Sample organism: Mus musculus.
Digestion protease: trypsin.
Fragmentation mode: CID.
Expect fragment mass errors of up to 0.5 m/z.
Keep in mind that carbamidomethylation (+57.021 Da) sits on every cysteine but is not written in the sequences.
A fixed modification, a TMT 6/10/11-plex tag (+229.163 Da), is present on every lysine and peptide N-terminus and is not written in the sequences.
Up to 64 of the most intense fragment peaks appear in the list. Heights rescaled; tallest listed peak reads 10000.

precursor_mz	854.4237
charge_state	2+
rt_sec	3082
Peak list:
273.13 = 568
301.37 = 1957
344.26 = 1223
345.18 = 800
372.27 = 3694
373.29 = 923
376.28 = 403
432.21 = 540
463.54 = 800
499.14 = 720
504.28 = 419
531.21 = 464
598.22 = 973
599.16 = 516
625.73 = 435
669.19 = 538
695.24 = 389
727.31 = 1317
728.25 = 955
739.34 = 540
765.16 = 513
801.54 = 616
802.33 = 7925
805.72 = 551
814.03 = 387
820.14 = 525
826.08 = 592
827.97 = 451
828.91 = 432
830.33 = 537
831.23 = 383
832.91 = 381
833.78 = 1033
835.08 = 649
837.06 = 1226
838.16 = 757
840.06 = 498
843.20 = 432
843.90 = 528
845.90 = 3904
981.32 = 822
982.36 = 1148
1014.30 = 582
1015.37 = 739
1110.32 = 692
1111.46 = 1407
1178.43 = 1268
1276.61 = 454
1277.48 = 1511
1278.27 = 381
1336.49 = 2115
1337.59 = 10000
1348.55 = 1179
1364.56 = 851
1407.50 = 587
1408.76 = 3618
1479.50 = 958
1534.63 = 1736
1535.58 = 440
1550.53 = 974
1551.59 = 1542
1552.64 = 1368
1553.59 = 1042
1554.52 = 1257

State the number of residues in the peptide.
Peptide length = 14 residues.

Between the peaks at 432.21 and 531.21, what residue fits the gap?
Difference 99.00, in line with valine (V) (residue mass 99.07).

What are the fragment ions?
a1 = 273.13; b1 = 301.37; a2 = 344.26; b2 = 372.27; b2 isotope = 373.29; y4 = 432.21; y5 = 531.21; b4 = 598.22; b5 = 727.31; y7 = 765.16; y9 = 981.32; b8 = 1014.30; y10 = 1110.32; b10 = 1276.61; y12 = 1336.49; y13 = 1407.50

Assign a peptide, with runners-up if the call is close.
1) AAPEEESAYVAGER - 0.99